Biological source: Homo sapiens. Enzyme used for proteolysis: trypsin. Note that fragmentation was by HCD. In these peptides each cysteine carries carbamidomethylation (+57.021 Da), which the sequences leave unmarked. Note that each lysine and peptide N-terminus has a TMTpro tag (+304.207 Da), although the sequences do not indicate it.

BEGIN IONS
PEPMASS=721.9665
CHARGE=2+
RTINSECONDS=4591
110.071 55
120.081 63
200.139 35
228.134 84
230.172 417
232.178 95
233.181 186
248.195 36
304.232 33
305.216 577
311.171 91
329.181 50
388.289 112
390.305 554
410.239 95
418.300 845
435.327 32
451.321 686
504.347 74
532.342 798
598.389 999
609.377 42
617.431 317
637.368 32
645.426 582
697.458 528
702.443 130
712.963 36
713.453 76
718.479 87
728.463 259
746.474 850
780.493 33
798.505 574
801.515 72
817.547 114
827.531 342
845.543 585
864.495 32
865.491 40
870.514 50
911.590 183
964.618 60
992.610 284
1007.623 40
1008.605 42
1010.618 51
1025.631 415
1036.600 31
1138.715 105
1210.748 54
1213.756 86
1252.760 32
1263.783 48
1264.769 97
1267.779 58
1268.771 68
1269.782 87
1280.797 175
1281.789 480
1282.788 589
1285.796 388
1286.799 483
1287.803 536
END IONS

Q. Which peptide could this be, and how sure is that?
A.
- INLTVFK: 99%

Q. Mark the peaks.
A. 598.389 is y2, 746.474 is b4, 418.300 is b1, 532.342 is b2, 451.321 is y1, 845.543 is b5, 645.426 is b3, 305.216 is cleaved tag, 798.505 is y4, 390.305 is a1, 697.458 is y3, 1025.631 is y6, 827.531 is b5-H2O, 617.431 is a3, 992.610 is b6, 728.463 is b4-H2O, 911.590 is y5, 817.547 is a5, 311.171 is int(NLT-H2O), 718.479 is a4, 228.134 is int(NL), 713.453 is prec-NH3++, 504.347 is a2, 120.081 is Imm-F, 964.618 is a6, 329.181 is int(NLT), 1008.605 is y6-NH3, 1007.623 is y6-H2O, 712.963 is prec-H2O++, 200.139 is int(NL-CO), 780.493 is y4-H2O

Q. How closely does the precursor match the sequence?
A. Since the calculated m/z is 721.9650, the error works out to +2.1 ppm.